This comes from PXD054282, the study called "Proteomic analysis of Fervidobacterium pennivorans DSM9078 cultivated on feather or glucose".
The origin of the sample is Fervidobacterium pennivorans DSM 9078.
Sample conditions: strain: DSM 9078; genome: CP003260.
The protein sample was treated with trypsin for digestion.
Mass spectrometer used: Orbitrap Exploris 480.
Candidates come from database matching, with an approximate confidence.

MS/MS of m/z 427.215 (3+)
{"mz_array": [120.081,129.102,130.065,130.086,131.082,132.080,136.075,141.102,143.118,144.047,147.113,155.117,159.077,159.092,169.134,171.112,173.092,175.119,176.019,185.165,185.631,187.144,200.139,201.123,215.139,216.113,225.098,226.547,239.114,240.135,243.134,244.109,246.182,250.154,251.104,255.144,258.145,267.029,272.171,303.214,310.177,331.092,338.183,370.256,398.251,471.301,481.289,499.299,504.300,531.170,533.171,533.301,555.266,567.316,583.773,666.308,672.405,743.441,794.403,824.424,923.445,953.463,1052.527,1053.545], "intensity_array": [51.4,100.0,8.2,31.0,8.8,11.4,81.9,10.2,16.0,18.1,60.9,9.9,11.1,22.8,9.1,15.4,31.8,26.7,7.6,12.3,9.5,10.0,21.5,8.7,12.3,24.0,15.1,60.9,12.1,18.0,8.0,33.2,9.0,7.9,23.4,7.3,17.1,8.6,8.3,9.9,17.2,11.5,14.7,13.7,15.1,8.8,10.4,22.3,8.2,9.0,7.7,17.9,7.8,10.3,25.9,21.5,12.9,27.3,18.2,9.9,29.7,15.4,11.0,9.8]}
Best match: IGWEKNEFEK (99%)
Modifications: none
Elemental formula: C59H86N14O18
Theoretical neutral mass: 1278.6245 Da
Bonds covered: 6 of 9
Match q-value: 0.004
Taxon: Fervidobacterium pennivorans
Observed mass: 1278.623 Da
Residues whose order the peaks leave open: N6-E9
Annotation: 129.102 is y1-H2O, 147.113 is y1, 120.081 is immonium F, 130.086 is y1-NH3, 923.445 is y7, 583.773 is y9(2+), 159.092 is immonium W, 666.308 is y5, 794.403 is y6, 258.145 is y2-H2O, 143.118 is a2, 171.112 is b2, 555.266 is y8(2+)